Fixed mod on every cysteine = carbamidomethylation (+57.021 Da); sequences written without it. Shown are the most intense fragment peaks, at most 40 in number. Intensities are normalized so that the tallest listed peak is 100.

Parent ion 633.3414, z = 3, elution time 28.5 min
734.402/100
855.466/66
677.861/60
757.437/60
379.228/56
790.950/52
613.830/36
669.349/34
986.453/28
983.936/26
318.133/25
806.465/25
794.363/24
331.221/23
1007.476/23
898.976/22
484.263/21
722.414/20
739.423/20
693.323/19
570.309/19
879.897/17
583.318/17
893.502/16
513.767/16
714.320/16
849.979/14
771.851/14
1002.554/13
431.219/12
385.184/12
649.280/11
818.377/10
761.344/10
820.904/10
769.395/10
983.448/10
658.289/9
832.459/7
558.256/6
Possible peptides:
#1 TSEIIQSLGPDPTLDRR (prob. 0.99)
Modified residues: none | Backbone bonds with an ion: 10 of 16 | Precursor neutral mass: 1897.002 Da | Residues whose order the peaks leave open: G9-D11, P12-D15
What each peak is: 734.40 y13++, 855.47 y15++, 677.86 y12++, 757.44 y6, 790.95 y14++, 613.83 y11++, 669.35 y12-NH3++, 318.13 b3, 331.22 y2, 898.98 y16++, 739.42 y6-H2O, 570.31 y10++, 583.32 internal-PTLDR, 513.77 y9++, 431.22 b4

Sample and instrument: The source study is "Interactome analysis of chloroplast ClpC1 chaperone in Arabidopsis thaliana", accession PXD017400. The sample was sourced from Arabidopsis thaliana. Recorded for this sample: material: rosette leaf, StrepTactin affinity eluate. Proteins were digested with trypsin. Data were collected on Q Exactive.